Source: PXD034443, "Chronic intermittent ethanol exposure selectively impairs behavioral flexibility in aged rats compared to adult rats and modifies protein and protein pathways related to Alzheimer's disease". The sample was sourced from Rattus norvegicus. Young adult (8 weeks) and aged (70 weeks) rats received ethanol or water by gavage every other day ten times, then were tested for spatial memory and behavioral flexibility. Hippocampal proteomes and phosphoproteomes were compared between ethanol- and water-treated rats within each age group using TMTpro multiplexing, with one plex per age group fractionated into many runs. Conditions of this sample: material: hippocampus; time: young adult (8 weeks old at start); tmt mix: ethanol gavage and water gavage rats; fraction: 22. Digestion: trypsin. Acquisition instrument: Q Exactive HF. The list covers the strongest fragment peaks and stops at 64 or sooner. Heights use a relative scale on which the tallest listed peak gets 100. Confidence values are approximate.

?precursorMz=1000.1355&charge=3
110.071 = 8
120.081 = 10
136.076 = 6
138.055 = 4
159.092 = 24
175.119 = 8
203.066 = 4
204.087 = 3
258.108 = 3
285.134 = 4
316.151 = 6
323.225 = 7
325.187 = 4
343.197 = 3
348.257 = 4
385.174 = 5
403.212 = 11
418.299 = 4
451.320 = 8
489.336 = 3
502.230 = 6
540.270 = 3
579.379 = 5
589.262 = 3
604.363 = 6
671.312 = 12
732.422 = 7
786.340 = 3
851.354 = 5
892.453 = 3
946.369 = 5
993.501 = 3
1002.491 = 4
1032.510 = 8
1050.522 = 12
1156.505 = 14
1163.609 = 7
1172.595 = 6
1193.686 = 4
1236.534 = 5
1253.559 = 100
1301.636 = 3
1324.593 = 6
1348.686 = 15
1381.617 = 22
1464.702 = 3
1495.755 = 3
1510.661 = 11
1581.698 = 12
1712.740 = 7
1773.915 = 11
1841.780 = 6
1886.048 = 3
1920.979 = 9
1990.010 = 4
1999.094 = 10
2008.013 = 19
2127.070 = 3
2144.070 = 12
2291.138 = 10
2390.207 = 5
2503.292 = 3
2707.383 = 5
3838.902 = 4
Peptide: SDIWSLGITAIEMAEGAPPLC[+57.0215]DMHPMR (0.65); else SDLWSLGITAIEMAEGAPPLC[+57.0215]DMHPMR (0.30)
Ion assignments for the leading candidate: 110.07 -> immonium H, 159.09 -> immonium W, 175.12 -> y1, 203.07 -> b2, 258.11 -> int AEG, 316.15 -> b3, 343.20 -> int GITA, 403.21 -> y3, 502.23 -> b4, 540.27 -> y4, 589.26 -> b5, 671.31 -> y5, 786.34 -> y6, 946.37 -> y7, 1156.51 -> y9, 1236.53 -> y10-NH3, 1253.56 -> y10, 1324.59 -> y11, 1381.62 -> y12, 1510.66 -> y13, 1581.70 -> y14, 1712.74 -> y15, 1841.78 -> y16